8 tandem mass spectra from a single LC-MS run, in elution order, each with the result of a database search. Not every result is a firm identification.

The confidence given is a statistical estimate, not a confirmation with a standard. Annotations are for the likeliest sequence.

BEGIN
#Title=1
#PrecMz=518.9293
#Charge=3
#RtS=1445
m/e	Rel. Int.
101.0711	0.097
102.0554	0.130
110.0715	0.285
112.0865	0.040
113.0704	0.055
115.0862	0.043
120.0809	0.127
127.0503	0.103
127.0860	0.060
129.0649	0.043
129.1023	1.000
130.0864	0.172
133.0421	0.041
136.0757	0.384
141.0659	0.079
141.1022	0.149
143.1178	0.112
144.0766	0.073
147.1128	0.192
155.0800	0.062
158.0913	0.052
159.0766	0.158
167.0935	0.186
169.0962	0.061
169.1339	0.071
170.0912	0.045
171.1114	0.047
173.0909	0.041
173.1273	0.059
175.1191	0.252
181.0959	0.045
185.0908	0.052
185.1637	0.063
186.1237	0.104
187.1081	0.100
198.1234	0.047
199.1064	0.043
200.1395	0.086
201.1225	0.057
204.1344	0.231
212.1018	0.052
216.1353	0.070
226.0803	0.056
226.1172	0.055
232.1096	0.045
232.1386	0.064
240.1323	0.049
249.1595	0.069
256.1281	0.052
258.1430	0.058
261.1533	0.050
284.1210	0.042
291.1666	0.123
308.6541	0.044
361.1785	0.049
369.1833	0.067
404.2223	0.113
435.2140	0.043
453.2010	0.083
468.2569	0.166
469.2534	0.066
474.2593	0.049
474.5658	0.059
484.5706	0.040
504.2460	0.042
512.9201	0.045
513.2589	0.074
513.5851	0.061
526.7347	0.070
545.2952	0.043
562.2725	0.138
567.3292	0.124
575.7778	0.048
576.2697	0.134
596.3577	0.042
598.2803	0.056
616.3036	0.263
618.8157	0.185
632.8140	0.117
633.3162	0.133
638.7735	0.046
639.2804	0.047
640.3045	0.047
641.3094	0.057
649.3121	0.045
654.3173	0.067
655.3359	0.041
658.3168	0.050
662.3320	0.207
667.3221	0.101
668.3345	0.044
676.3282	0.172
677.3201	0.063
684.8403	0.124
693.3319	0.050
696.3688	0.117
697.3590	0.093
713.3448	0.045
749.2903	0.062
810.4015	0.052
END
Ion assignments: {"101.0711": "immonium Q", "102.0554": "immonium E", "112.0865": "immonium R-17", "158.0913": "y1-17", "175.1191": "y1", "226.1172": "b4-17^2+", "308.6541": "y6^2+", "369.1833": "b3", "404.2223": "y4", "468.2569": "b4", "512.9201": "parent-17^3+", "513.2589": "parent-17^3+ 13C", "567.3292": "b5", "575.7778": "b10^2+", "616.3036": "y6", "696.3688": "b6", "810.4015": "b7"}
ID: RPDVVENQPDAASR isolated at M+1, fairly confident, 85%
Theoretical neutral mass: 1552.7594 Da
Cleavages seen: 8 of 13
From protein: Methionine adenosyltransferase 2 subunit beta (MAT2B, A0A3Q2GW29)
Location: 118-131

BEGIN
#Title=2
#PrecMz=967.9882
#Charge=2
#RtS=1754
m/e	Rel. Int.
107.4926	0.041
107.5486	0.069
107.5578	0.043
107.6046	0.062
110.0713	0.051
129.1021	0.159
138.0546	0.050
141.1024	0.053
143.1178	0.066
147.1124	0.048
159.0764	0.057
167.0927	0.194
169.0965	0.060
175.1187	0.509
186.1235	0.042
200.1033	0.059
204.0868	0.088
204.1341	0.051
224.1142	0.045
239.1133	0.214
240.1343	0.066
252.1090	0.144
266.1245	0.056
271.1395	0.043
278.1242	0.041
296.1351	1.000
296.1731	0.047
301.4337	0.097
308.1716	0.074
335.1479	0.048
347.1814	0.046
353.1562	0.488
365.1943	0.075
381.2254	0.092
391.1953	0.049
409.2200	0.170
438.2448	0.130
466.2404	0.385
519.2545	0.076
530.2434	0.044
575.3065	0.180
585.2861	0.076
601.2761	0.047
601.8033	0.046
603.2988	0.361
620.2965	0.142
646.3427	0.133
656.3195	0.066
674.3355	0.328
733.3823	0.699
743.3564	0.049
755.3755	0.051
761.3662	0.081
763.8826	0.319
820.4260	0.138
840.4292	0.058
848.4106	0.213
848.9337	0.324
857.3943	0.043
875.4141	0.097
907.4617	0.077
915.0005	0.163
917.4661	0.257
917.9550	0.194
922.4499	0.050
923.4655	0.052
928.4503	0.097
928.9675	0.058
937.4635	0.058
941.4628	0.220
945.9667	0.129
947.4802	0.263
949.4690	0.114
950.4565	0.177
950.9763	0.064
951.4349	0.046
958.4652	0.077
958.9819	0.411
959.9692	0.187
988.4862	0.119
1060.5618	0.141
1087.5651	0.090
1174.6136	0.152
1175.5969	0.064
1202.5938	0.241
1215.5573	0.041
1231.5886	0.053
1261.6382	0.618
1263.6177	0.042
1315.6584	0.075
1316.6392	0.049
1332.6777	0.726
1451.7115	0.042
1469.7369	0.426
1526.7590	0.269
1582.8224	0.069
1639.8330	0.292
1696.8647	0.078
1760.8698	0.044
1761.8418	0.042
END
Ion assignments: {"110.0713": "immonium H", "159.0764": "b1", "175.1187": "y1", "278.1242": "b2-18", "296.1351": "b2", "308.1716": "int HGI", "335.1479": "b3-18", "353.1562": "b3", "391.1953": "y3", "409.2200": "int IHAS", "438.2448": "a4", "466.2404": "b4", "519.2545": "y4", "575.3065": "a5", "585.2861": "b5-18", "601.8033": "b11^2+", "603.2988": "b5", "620.2965": "y5", "646.3427": "a6", "656.3195": "b6-18", "674.3355": "b6", "733.3823": "y6", "743.3564": "b7-18", "761.3662": "b7", "763.8826": "b14-18^2+", "820.4260": "y15^2+", "848.4106": "y7", "857.3943": "b8-18", "875.4141": "b8", "947.4802": "y8", "958.9819": "parent-18^2+", "988.4862": "b9", "1060.5618": "y9", "1087.5651": "b10", "1174.6136": "y10", "1202.5938": "b11", "1261.6382": "y11", "1315.6584": "b12", "1332.6777": "y12", "1451.7115": "y13-18", "1469.7369": "y13", "1526.7590": "b14-18", "1582.8224": "y14", "1639.8330": "y15", "1760.8698": "b16"}
ID: (+57.02)-THGIHASNIVDLTQTDR, doubtful, 30%; else TH(+57.02)GIHASNIVDLTQTDR, doubtful, 20%; else THGIH(+57.02)ASNIVDLTQTDR, doubtful, 20%
Same sequence; the site is what is uncertain.

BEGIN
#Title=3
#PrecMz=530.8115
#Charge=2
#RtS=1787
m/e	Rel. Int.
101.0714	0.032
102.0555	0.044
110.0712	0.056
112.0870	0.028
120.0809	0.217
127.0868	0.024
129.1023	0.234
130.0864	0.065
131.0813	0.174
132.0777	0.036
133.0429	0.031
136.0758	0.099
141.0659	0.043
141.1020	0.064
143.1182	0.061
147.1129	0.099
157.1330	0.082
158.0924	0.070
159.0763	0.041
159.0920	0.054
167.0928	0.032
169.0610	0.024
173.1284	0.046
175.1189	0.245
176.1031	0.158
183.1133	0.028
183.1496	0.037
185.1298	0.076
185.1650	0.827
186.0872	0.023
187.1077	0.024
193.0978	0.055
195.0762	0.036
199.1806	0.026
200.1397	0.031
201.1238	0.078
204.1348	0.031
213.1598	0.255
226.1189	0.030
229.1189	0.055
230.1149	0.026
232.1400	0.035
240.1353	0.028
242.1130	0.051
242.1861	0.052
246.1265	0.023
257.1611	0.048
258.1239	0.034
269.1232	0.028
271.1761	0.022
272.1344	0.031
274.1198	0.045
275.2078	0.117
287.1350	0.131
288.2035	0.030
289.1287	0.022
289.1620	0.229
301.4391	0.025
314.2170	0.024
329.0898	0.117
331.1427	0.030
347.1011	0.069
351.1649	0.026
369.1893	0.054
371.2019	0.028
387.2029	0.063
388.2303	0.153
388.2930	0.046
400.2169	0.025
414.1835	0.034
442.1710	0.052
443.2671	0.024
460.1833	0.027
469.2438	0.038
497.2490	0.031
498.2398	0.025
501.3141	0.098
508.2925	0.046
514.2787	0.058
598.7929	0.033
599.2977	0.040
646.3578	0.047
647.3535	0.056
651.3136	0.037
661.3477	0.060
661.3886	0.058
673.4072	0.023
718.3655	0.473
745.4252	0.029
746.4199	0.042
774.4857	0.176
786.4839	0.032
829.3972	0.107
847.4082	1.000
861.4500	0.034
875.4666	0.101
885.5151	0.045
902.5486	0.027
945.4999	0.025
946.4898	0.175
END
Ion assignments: {"101.0714": "immonium Q", "129.1023": "y1-18", "130.0864": "y1-17", "131.0813": "a1", "147.1129": "y1", "159.0763": "b1", "159.0920": "immonium W", "269.1232": "b2-18", "275.2078": "y2", "287.1350": "b2", "388.2930": "y3", "400.2169": "b3", "443.2671": "y7-17^2+", "469.2438": "b4-18", "774.4857": "y6", "885.5151": "y7-17", "902.5486": "y7"}
ID: (+57.02)-TQLSWLKK, tentative, 40%

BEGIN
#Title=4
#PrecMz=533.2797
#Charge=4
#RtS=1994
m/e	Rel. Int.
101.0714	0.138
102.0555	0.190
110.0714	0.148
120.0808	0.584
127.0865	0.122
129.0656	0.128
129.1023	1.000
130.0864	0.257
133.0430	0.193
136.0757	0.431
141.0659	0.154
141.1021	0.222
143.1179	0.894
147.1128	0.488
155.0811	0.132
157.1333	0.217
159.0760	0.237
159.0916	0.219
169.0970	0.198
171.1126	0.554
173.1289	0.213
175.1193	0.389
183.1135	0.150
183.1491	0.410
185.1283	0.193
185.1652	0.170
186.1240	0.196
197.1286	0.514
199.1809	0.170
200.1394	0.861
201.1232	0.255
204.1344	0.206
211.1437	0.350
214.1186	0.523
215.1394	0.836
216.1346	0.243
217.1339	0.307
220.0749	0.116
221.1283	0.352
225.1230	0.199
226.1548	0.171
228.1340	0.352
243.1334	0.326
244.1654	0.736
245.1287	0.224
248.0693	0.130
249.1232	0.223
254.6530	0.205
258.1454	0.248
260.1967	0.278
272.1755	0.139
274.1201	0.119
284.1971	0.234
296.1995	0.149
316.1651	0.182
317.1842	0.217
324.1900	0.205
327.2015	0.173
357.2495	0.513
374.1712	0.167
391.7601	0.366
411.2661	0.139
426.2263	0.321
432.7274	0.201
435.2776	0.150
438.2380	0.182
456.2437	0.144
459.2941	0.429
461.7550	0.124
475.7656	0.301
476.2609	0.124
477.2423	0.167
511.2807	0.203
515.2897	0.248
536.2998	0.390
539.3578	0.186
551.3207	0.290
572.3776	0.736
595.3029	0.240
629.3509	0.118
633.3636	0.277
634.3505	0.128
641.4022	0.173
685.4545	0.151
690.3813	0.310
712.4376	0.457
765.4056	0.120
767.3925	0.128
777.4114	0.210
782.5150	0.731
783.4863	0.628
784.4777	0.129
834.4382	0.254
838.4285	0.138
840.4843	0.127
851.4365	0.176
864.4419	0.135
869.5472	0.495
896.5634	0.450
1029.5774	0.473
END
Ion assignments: {"102.0555": "immonium E", "110.0714": "immonium H", "120.0808": "immonium F", "129.1023": "y1-18", "130.0864": "y1-17", "147.1128": "y1", "186.1240": "b1", "260.1967": "y2", "317.1842": "y5^2+", "426.2263": "b7^2+", "475.7656": "b8^2+", "511.2807": "b9^2+", "536.2998": "b4", "633.3636": "y5", "690.3813": "y6", "777.4114": "y7", "834.4382": "y8", "838.4285": "y17-18^2+", "851.4365": "b7"}
ID: (+57.02)-KHNVPFAVATSSGSGPFELK, tentative, 55%; else K(+57.02)HNVPFAVATSSGSGPFELK, doubtful, 10%; else KH(+57.02)NVPFAVATSSGSGPFELK, doubtful, 10%
Same sequence; the site is what is uncertain.

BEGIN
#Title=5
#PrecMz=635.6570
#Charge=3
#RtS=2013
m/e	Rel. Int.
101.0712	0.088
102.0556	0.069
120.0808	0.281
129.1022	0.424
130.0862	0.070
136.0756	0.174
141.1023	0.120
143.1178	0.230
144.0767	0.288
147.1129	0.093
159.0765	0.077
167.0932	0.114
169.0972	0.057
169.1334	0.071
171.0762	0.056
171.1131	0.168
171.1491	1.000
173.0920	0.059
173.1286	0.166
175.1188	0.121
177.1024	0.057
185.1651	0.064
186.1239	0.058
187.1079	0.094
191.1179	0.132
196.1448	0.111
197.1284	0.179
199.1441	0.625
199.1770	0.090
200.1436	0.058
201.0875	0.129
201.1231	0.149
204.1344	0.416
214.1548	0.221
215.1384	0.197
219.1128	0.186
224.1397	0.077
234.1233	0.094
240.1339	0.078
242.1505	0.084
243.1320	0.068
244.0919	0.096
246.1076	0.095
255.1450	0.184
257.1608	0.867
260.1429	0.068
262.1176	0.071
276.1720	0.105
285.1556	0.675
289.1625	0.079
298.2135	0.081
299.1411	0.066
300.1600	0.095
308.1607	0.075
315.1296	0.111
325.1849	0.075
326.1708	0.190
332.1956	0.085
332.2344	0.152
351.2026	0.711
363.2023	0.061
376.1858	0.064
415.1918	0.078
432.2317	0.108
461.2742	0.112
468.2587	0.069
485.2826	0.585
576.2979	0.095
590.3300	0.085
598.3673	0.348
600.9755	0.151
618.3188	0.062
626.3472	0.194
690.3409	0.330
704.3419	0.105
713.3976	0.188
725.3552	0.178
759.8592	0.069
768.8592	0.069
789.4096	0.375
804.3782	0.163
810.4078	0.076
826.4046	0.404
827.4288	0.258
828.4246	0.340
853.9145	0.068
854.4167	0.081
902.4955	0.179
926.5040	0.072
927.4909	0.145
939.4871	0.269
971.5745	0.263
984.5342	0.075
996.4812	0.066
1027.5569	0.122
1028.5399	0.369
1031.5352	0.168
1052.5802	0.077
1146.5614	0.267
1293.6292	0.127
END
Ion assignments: {"102.0556": "immonium E", "120.0808": "immonium F", "129.1022": "y1-18", "130.0862": "y1-17", "147.1129": "y1", "171.1491": "a2", "199.1441": "b2", "298.2135": "b3", "315.1296": "int AEN", "461.2742": "y3", "576.2979": "y4", "690.3409": "y5", "704.3419": "y11^2+", "759.8592": "y12-18^2+", "768.8592": "y12^2+", "789.4096": "y6", "804.3782": "y13^2+", "853.9145": "y14^2+", "854.4167": "y14^2+ 13C", "902.4955": "y7", "1031.5352": "y8", "1146.5614": "y9", "1293.6292": "y10"}
ID: VVVAENFDEIVNDEK(+57.02)K, tentative, 50%; else VVVAENFDEIVNDE(+57.02)KK, doubtful, 15%; else VVVAENFDEIVNDEKK(+57.02), doubtful, 10%
Same sequence; the site is what is uncertain.

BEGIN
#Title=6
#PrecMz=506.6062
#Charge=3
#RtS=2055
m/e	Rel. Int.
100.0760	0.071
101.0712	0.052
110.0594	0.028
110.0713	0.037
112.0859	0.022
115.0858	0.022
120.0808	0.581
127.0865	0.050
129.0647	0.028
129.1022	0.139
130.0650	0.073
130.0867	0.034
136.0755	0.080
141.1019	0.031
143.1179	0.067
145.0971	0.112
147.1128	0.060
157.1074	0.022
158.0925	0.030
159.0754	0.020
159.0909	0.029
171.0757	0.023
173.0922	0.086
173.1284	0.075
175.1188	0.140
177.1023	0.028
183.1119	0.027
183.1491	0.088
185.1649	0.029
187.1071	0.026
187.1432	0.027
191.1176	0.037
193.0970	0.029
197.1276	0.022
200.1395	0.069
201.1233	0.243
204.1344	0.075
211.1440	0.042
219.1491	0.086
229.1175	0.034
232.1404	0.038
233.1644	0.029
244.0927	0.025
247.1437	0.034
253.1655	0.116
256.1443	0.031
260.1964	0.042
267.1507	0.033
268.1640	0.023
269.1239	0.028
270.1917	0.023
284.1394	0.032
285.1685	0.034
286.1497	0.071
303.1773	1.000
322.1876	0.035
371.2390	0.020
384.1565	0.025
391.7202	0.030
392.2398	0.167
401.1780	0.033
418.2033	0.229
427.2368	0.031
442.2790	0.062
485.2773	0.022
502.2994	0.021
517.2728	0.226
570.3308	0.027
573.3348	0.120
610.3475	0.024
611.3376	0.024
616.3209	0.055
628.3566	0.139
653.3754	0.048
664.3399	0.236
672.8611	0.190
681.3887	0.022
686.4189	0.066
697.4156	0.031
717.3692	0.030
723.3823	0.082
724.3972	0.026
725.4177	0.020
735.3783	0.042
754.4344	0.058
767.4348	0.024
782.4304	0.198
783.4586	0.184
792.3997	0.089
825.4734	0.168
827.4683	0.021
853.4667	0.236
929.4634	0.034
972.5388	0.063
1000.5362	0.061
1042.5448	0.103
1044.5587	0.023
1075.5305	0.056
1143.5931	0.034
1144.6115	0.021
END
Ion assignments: {"101.0712": "immonium Q", "112.0859": "immonium R-17", "120.0808": "immonium F", "129.0647": "int GA", "145.0971": "a2", "157.1074": "y1-18", "158.0925": "y1-17", "159.0909": "immonium W", "173.0922": "b2", "175.1188": "y1", "219.1491": "int FV-28", "244.0927": "int DQ", "247.1437": "int FV", "256.1443": "int PW-28", "268.1640": "b3-18", "270.1917": "int IR", "284.1394": "int PW", "285.1685": "y2-18", "286.1497": "y2-17", "303.1773": "y2", "371.2390": "int TIR", "391.7202": "b7^2+", "401.1780": "y3-17", "418.2033": "y3", "427.2368": "b8^2+", "442.2790": "b4", "517.2728": "y4", "616.3209": "y10^2+", "664.3399": "y5", "672.8611": "y11^2+", "717.3692": "y6-18", "723.3823": "y12^2+", "735.3783": "y6", "754.4344": "a7", "782.4304": "b7", "792.3997": "y7", "825.4734": "a8", "853.4667": "b8", "972.5388": "a9", "1000.5362": "b9", "1075.5305": "y9"}
ID: ATIRPWGAFVDQR isolated at M+1, confident, 99%
Theoretical neutral mass: 1515.7946 Da
Cleavages seen: 11 of 12
From protein: PRA1 family protein (RABAC1, F7AD44)
Location: 98-110

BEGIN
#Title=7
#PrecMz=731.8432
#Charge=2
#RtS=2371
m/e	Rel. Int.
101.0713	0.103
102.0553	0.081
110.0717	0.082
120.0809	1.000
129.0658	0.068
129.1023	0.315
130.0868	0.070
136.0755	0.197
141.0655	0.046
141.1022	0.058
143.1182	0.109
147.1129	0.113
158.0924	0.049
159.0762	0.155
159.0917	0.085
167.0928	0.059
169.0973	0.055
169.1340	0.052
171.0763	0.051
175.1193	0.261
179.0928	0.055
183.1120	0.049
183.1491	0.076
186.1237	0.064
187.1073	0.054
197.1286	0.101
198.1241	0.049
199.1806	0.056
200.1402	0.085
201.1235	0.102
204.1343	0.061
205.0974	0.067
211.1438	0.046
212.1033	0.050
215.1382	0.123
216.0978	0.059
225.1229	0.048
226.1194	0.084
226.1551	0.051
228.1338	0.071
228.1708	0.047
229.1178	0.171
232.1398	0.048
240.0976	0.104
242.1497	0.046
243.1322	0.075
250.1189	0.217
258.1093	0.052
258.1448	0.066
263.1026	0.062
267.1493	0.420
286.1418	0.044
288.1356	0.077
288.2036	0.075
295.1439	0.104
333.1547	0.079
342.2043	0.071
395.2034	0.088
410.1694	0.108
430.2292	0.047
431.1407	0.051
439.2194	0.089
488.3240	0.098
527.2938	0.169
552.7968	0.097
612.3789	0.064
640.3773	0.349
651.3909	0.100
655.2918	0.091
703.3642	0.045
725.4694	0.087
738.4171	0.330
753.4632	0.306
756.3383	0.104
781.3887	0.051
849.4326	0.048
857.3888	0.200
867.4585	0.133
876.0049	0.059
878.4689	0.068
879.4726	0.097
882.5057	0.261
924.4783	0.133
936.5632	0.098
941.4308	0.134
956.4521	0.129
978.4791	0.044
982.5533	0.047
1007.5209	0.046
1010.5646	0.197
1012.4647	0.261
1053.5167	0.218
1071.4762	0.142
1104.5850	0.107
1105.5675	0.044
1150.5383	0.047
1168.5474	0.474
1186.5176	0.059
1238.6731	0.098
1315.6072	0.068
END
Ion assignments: {"102.0553": "immonium E", "120.0809": "immonium F", "136.0755": "immonium Y", "158.0924": "y1-17", "175.1193": "y1", "267.1493": "a2", "288.2036": "y2", "295.1439": "b2", "410.1694": "b3", "431.1407": "int DE(+57.02)E", "488.3240": "y4", "651.3909": "y5", "738.4171": "y6", "867.4585": "y7", "1053.5167": "y8", "1150.5383": "y9-18", "1168.5474": "y9", "1315.6072": "y10"}
ID: FFDE(+57.02)ESYSLLR, tentative, 40%; else FFDEE(+57.02)SYSLLR, doubtful, 35%
Same sequence; the site is what is uncertain.

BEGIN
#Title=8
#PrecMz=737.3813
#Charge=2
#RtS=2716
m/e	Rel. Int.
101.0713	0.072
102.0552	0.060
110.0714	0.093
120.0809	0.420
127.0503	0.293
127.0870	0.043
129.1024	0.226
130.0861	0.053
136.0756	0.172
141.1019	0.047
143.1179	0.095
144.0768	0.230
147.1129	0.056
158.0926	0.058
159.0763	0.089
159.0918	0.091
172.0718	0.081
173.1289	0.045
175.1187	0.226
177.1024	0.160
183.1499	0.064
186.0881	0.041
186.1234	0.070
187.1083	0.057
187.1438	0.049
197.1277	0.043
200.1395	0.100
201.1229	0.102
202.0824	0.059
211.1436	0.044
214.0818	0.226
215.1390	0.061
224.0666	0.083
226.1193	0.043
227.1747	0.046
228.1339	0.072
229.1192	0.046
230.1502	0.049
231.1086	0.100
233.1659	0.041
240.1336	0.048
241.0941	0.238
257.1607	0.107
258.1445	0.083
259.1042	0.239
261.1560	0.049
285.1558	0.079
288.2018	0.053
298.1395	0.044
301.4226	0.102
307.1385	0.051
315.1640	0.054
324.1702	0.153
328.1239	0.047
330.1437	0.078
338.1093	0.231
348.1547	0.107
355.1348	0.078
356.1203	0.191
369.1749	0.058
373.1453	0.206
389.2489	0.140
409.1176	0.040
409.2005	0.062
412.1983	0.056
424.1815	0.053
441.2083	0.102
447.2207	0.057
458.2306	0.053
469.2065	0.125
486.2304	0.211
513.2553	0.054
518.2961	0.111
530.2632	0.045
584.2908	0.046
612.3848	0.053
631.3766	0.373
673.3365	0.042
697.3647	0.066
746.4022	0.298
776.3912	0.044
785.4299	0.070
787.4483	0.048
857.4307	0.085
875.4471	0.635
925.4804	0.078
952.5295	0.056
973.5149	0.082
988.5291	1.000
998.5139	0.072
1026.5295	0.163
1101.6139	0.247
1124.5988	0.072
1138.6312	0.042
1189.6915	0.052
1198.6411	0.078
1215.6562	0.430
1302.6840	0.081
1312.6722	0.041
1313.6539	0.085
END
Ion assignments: {"102.0552": "immonium E", "144.0768": "a1", "158.0926": "y1-17", "172.0718": "b1", "175.1187": "y1", "187.1438": "int TL-28", "197.1277": "int TL-18", "200.1395": "int NI-28", "201.1229": "int DL-28", "202.0824": "int SN", "215.1390": "int TL", "227.1747": "int IL", "228.1339": "int NI", "229.1192": "int DL", "231.1086": "a2", "241.0941": "b2-18", "259.1042": "b2", "288.2018": "y2", "315.1640": "int SNI", "355.1348": "b3-18", "356.1203": "b3-17", "373.1453": "b3", "389.2489": "y3", "469.2065": "b4-17", "486.2304": "b4", "518.2961": "y4", "631.3766": "y5", "746.4022": "y6", "857.4307": "y7-18", "875.4471": "y7", "988.5291": "y8", "1101.6139": "y9", "1198.6411": "y10-17", "1215.6562": "y10", "1302.6840": "y11"}
ID: (+57.02)-NSNILEDLETLR, fairly confident, 85%
Theoretical neutral mass: 1472.7471 Da
Error: +0.7 ppm
Cleavages seen: 11 of 11
From protein: Coatomer subunit delta (ARCN1, A0A5F5PT82)
Location: 142-153

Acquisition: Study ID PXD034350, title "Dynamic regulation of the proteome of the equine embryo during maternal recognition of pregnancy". Biological source: Equus caballus. Conditions of this sample: material: embryo (conceptus). Enzyme: trypsin. The spectra come from Q Exactive HF, and fragmentation was by HCD.